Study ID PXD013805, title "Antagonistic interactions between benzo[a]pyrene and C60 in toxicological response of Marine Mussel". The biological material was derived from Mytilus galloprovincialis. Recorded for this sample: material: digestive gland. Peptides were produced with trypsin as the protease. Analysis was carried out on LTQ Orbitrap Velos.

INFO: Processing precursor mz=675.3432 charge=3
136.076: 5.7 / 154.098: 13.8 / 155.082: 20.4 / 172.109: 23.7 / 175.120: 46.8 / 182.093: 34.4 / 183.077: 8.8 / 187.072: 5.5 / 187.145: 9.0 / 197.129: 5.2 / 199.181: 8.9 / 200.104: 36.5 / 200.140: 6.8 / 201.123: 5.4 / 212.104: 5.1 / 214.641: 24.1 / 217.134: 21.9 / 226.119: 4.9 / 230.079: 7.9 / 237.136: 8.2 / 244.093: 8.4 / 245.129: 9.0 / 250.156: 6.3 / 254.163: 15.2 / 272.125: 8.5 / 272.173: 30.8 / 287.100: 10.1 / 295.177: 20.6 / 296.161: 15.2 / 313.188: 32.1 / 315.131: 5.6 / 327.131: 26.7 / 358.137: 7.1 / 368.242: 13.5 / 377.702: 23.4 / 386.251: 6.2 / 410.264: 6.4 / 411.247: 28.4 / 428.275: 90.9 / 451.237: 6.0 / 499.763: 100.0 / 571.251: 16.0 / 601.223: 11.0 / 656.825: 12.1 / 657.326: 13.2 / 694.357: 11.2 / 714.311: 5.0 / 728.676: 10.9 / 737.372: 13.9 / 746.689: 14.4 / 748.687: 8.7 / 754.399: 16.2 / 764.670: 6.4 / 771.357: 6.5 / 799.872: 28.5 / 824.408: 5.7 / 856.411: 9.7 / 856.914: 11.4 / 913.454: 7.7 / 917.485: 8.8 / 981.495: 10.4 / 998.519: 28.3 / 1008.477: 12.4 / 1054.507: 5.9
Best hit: QALLGGGDAQDPFPNDPRR (prob. 99%)
Mods: none
Formula: C86H134N28O29
Calculated monoisotopic mass: 2022.9872 Da
Error: +10.2 ppm
Explained intensity: 77%
Bonds covered: 10 of 18
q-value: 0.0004
Observed mass: 2023.008 Da
Order not fixed by the main ion series: Q1-A2, G6-D8, A9-D11, P14-D16, P17-R18
Fragment matches:
175.120	y1
428.275	y3
214.641	y3(2+)
754.399	y6
377.702	y6(2+)
451.237	y7(2+)
998.519	y8
499.763	y8(2+)
656.825	y11(2+)
771.357	y14(2+)
799.872	y15(2+)
856.411	y16(2+)
200.104	b2
313.188	b3
410.264	y3-H2O
411.247	y3-NH3
737.372	y6-NH3
981.495	y8-NH3
182.093	b2-H2O
183.077	b2-NH3
295.177	b3-H2O
296.161	b3-NH3
694.357	b8-H2O
1008.477	b11-H2O
172.109	a2
187.072	internal-DA
212.104	internal-PN
217.134	internal-PF-CO
230.079	internal-ND
244.093	internal-QD
245.129	internal-PF
254.163	internal-PR
287.100	internal-GGGD
315.131	internal-DAQ
327.131	internal-PND
571.251	internal-PFPND
657.326	y11(2+) M+1
856.914	y16(2+) M+1